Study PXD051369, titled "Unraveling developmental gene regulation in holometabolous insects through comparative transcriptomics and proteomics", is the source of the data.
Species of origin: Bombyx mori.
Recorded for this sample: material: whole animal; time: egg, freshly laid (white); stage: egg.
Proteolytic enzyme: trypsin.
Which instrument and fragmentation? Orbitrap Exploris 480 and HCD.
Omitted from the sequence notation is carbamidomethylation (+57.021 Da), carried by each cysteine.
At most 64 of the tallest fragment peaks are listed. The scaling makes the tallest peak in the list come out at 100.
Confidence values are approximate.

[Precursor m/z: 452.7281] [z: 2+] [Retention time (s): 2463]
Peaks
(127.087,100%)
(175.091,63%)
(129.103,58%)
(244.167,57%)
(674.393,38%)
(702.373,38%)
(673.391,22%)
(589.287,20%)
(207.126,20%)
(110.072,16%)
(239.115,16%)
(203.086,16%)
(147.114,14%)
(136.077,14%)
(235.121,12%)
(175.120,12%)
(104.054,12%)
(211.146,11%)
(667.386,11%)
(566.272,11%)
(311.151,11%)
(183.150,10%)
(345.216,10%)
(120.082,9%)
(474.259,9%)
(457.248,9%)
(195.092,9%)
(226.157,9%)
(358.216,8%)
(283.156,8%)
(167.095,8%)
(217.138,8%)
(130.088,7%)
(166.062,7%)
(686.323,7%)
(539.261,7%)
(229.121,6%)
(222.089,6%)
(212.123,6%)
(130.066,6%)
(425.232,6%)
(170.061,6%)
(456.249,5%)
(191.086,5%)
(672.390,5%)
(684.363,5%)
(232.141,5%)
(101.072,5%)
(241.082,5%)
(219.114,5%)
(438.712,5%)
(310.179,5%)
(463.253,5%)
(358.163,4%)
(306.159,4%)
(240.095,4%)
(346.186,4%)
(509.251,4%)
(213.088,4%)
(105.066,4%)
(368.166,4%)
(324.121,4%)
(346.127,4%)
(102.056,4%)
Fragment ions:
147.114: y_1 +K
244.167: y_2 +P
345.216: y_3 +T
474.259: y_4 +E
589.287: y_5 +D
702.373: y_6 +L
203.086: b_2 +AM
129.103: y_1-H2O
130.088: y_1-NH3
226.157: y_2-H2O
456.249: y_4-H2O
229.121: y_4-NH3 2+
684.363: y_6-H2O
175.091: a_2
346.127: int(DET)
358.163: int(LDE)
102.056: immonium E
104.054: immonium M
What it could be:
1. AMLDETPK: very strong
PTMs: none
Calculated mass: 903.4372 Da
Mass error: +4.9 ppm
Backbone bonds with an ion: 6 of 7
Source protein: Short-chain dehydrogenase/reductase (BmSDR1, D4Q9I1)
Position in protein: 259-266